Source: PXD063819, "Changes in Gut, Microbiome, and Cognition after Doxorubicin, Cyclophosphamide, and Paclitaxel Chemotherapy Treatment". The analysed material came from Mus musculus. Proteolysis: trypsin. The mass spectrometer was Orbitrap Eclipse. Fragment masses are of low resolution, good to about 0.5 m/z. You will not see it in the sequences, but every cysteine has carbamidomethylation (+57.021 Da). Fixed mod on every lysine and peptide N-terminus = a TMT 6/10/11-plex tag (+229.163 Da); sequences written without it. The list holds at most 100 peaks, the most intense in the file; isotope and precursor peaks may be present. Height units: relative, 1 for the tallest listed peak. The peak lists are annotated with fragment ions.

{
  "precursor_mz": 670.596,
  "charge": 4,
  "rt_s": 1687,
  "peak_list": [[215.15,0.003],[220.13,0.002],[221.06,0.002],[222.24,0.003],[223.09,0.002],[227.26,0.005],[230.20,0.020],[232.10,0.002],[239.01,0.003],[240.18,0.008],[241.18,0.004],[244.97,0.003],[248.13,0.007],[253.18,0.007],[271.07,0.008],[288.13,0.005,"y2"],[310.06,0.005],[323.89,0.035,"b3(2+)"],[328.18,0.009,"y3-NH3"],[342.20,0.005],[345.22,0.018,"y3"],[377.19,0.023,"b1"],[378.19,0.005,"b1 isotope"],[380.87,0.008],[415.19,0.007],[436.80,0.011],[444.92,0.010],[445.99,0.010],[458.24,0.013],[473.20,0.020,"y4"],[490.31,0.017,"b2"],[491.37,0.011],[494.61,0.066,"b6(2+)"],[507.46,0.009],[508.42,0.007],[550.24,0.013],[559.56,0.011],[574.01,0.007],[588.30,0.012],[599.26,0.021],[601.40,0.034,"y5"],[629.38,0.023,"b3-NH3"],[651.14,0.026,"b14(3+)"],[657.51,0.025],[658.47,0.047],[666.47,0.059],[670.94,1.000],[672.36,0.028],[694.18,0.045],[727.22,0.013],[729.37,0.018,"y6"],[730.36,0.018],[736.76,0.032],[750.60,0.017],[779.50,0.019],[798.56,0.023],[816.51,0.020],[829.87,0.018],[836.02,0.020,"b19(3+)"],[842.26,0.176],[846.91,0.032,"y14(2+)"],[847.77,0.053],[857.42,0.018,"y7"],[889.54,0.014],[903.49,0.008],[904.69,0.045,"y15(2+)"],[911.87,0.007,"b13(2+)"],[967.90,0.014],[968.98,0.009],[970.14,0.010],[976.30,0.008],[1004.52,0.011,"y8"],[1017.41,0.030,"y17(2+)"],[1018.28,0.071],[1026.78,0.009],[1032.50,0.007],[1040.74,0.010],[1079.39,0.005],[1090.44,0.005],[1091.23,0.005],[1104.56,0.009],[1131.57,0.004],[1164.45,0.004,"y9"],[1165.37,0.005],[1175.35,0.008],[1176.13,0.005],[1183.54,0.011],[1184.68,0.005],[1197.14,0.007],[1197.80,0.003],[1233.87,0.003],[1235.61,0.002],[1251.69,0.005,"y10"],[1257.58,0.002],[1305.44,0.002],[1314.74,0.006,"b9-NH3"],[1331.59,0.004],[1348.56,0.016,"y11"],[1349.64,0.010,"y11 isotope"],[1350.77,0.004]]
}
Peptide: FLRPEDSTRPSCFQQQQGLR (0.99)
Modifications: only the fixed ones
Formula: C112[13C]4H184N35[15N]O35S
Theoretical neutral mass: 2678.3550 Da
Cleavages seen: 16 of 19
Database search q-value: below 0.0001
Protein: Phosphoribosylformylglycinamidine synthase (Pfas, Q5SUR0)
Organism: Mus musculus
Stretches of unproven order: P4-E5, S7-R9